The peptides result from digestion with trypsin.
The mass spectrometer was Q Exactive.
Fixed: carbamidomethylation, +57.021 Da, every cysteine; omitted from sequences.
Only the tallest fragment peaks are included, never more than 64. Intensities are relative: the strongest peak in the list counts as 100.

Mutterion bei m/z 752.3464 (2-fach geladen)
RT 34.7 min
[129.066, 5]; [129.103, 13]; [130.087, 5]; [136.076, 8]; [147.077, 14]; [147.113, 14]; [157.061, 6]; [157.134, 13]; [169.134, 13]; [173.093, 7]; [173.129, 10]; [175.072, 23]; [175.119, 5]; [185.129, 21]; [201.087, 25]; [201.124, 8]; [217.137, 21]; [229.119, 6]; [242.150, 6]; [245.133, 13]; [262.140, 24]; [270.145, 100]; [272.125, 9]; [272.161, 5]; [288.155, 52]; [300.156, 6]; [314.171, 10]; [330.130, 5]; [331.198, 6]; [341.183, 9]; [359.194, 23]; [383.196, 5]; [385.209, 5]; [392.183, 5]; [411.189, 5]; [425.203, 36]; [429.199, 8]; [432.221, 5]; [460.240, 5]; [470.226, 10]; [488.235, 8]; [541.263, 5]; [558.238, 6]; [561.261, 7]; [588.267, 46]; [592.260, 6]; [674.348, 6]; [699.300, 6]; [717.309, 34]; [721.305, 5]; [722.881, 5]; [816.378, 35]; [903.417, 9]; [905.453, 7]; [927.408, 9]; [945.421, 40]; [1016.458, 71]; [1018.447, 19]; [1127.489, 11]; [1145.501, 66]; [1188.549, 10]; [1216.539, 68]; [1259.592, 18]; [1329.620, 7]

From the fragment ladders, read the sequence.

The precursor ion at m/z 752.3464 carries charge 2+, so its neutral mass is 1502.678 Da.

From a start of water plus a proton (19.018), the y ions read from the C-terminal end:
y1 147.113: +128.095 = K
y2 262.140: +115.027 = D
y3 425.203: +163.063 = Y
y4 588.267: +163.064 = Y
y5 717.309: +129.042 = E
y6 816.378: +99.069 = V
y7 945.421: +129.043 = E
y8 1016.458: +71.037 = A
y9 1145.501: +129.043 = E
y10 1216.539: +71.038 = A
y11 1329.620: +113.081 = L/I
Last y ion to MH+: 174.07 = maybe S + S

b series read N-terminus first; origin at a proton (1.007):
b2 175.072: +174.065 = maybe S + S
b3 288.155: +113.083 = L/I
b4 359.194: +71.039 = A
b5 488.235: +129.041 = E

So far the sequence reads [gap 174.065]LAEAEVEYYDK, with masses in place of the unread parts. Read L as L or I.

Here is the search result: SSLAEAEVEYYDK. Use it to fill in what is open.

174.065 Da is SS, whose residues add up to 174.064.
Peptide mass: 1502.678 Da (calculated).

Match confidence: near certain, 99%
Ions assigned: 147.113 y1 | 262.140 y2 | 425.203 y3 | 588.267 y4 | 717.309 y5 | 816.378 y6 | 945.421 y7 | 1016.458 y8 | 1145.501 y9 | 1216.539 y10 | 1329.620 y11 | 175.072 b2 | 288.155 b3 | 359.194 b4 | 488.235 b5 | 129.103 y1-H2O | 130.087 y1-NH3 | 699.300 y5-H2O | 927.408 y7-H2O | 1127.489 y9-H2O | 157.061 b2-H2O | 270.145 b3-H2O | 341.183 b4-H2O | 470.226 b5-H2O | 541.263 b6-H2O | 147.077 a2 | 331.198 a4 | 460.240 a5 | 157.134 internal-LA-CO | 173.093 internal-AE-CO | 173.129 internal-SL-CO | 185.129 internal-LA | 201.087 internal-AE | 201.124 internal-SL | 229.119 internal-EV | 272.125 internal-AEA | 272.161 internal-SLA | 300.156 internal-AEV | 314.171 internal-LAE | 330.130 internal-EAE | 385.209 internal-LAEA | 392.183 internal-VEY | 429.199 internal-EAEV | 136.076 imm(Y)